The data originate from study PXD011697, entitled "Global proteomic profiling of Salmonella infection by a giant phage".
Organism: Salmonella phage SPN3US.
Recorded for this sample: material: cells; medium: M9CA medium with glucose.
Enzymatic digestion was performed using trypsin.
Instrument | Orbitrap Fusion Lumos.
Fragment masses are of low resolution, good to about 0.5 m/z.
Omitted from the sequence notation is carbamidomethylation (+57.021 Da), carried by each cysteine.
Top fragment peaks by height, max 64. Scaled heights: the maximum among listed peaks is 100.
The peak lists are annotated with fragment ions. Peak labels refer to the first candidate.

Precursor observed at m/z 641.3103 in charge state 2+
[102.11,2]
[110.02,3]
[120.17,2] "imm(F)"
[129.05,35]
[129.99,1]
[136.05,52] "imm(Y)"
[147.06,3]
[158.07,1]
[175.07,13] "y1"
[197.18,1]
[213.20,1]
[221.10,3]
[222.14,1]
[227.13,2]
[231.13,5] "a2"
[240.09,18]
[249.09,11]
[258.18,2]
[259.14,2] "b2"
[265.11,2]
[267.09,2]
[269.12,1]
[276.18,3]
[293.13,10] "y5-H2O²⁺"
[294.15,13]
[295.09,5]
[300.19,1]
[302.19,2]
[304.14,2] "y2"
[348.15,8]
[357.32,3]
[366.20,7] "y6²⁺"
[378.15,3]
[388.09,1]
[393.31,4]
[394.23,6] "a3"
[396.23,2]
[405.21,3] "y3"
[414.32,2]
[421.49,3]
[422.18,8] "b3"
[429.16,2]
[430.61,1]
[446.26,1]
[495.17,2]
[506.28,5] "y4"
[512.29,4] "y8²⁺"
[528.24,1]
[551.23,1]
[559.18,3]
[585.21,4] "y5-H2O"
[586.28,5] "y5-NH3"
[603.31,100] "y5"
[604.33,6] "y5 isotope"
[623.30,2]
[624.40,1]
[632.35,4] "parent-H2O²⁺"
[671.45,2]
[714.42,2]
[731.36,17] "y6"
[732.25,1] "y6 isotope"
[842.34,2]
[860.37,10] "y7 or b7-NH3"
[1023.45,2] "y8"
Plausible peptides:
1. [Glu->pyro-Glu]-EFYEKPTTER	moderate
Measured neutral mass: 1280.606 Da